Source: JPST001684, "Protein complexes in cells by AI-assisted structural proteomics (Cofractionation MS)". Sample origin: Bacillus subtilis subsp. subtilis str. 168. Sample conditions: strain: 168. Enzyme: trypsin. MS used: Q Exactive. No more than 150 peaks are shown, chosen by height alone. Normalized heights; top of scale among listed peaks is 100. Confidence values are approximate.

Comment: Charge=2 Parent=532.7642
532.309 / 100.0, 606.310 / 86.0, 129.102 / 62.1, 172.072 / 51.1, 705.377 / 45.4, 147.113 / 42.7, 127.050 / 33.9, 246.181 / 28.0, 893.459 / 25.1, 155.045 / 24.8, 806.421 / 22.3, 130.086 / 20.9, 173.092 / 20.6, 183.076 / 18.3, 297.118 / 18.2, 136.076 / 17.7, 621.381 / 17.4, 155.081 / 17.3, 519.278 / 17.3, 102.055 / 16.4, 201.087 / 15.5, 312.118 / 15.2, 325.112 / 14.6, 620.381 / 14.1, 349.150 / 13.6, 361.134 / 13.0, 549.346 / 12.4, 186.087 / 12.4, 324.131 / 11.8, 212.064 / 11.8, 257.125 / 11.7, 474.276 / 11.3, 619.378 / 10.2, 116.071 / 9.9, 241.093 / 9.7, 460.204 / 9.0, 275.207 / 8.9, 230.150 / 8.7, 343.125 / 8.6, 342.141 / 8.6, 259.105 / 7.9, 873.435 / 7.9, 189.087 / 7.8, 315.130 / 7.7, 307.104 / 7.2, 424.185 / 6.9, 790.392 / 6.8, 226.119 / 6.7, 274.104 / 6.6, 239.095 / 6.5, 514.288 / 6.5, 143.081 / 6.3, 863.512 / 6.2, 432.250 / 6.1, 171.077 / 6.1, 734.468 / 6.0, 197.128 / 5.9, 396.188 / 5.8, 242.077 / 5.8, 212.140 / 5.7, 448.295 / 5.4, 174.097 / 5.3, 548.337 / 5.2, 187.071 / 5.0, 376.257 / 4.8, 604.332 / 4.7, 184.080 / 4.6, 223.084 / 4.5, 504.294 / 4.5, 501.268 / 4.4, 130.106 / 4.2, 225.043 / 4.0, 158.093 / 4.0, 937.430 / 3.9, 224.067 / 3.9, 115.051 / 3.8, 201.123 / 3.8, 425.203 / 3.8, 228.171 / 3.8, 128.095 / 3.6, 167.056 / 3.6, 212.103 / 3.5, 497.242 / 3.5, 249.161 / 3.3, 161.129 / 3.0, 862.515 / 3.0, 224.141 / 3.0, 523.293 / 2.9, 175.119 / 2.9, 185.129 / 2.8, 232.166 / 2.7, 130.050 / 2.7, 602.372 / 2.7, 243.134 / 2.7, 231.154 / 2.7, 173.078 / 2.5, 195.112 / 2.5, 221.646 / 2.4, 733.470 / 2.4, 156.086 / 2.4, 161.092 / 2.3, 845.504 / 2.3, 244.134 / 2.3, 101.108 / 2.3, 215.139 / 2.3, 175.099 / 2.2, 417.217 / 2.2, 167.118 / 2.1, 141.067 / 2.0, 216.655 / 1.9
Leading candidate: GNSTVSSGEVK 0.99
PTMs: none
Formula: C42H73N13O19
From protein: Hypoxanthine-guanine phosphoribosyltransferase (hprT, P37472)
Peptide ends: one end was not made by the enzyme
Annotation:
| m/z | ion |
|---|---|
| 606.310 | y6+ |
| 129.102 | y1-H2O+ |
| 172.072 | b2+ |
| 705.377 | y7+ |
| 147.113 | y1+ |
| 246.181 | y2+ |
| 893.459 | y9+ |
| 155.045 | b2-NH3+ |
| 806.421 | y8+ |
| 130.086 | y1-NH3+ |
| 519.278 | y5+ |
| 102.055 | immonium E |
| 361.134 | SSGE internal |
| 241.093 | b3-H2O+ |
| 343.125 | b4-NH3+ |
| 342.141 | b4-H2O+ |
| 259.105 | b3+ |
| 274.104 | SGE internal |
| 432.250 | y4+ |
| 242.077 | b3-NH3+ |
| 501.268 | y5-H2O+ |
| 130.106 | y1-H2O+ iso1 |
| 228.171 | y2-H2O+ |
| 101.108 | immonium K |